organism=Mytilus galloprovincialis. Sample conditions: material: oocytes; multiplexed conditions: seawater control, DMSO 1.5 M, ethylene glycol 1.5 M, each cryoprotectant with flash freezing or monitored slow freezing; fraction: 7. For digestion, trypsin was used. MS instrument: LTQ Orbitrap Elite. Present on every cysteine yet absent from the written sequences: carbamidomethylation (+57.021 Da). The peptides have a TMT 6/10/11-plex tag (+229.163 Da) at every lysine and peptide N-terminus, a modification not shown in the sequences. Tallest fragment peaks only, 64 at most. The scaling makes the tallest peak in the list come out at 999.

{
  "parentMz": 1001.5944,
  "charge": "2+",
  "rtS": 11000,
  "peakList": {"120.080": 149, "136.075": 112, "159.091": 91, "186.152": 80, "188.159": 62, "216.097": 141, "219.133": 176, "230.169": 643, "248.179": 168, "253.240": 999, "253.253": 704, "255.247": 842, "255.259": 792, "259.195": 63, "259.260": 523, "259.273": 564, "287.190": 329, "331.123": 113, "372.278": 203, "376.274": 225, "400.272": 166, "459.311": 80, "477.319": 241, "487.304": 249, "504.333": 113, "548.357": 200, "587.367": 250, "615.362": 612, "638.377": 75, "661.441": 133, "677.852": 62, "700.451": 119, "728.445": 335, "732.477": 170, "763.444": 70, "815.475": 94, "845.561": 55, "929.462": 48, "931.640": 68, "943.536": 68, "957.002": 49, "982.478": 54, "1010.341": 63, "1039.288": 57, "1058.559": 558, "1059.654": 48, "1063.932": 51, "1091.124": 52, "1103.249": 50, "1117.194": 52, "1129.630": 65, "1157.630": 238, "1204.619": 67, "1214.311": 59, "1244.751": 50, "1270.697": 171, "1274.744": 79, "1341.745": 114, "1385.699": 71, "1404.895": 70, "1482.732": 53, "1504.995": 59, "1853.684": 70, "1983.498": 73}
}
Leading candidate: GLSQISQDVLALATK, 99%
Modifications: only the fixed ones
Chemical formula: C83[13C]8H158N20[15N]2O27
Calculated monoisotopic mass: 2001.1876 Da
Precursor error: -6.7 ppm
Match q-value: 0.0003
Protein's organism: Mytilus galloprovincialis
Measured neutral mass: 2001.174 Da
Peak identities:
230.169 intact tag
259.195 a1
287.190 b1
331.123 internal SQD
372.278 a2
376.274 y1
400.272 b2
459.311 a3
477.319 y2
487.304 b3
548.357 y3
587.367 a4
615.362 b4
661.441 y4
700.451 a5
728.445 b5
732.477 y5
815.475 b6
845.561 y6
943.536 b7
1058.559 b8
1059.654 y8
1129.630 a9
1157.630 b9
1274.744 y10
1341.745 b11